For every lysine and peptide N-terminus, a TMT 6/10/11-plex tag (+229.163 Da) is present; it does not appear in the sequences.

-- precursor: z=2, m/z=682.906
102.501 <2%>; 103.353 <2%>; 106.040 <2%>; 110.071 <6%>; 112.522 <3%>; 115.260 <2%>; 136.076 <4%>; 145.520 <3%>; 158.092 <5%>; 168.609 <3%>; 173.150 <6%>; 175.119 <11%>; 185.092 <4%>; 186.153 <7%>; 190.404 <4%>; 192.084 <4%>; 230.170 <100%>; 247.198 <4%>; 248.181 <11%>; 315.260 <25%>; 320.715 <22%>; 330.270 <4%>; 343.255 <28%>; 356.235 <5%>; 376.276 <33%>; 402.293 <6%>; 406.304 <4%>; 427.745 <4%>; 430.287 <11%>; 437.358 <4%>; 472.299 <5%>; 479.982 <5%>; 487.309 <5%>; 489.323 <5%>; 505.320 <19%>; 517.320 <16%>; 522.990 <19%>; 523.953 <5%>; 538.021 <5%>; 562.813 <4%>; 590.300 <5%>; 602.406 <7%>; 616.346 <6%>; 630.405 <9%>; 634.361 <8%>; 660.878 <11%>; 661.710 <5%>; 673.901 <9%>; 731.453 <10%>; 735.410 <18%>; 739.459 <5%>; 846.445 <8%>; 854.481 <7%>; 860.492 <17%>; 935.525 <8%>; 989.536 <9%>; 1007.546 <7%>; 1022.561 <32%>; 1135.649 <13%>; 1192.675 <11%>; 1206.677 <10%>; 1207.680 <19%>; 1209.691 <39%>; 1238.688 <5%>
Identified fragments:
* 376.276 = y1
* 505.320 = y2
* 634.361 = y3
* 735.410 = y4
* 935.525 = y6
* 1022.561 = y7
* 343.255 = b1
* 430.287 = b2
* 517.320 = b3
* 630.405 = b4
* 731.453 = b5
* 860.492 = b6
* 989.536 = b7
* 487.309 = y2-H2O
* 616.346 = y3-H2O
* 315.260 = a1
* 402.293 = a2
* 489.323 = a3
* 602.406 = a4
* 673.901 = prec-H2O^2
* 230.170 = cleaved tag
Call: ISSLTEEK
ID confidence: confident, 99%
Modifications: only the fixed ones; Cleavages seen: 7 of 7; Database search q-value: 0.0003; Observed mass: 1363.797 Da; Order not shown by the fragments: none

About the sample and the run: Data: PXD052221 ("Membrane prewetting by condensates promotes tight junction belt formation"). The sample under study is from Canis lupus familiaris. Conditions of this sample: strain: MDCK-II. Digestion of the proteins employed trypsin. Spectra from Orbitrap Fusion Lumos.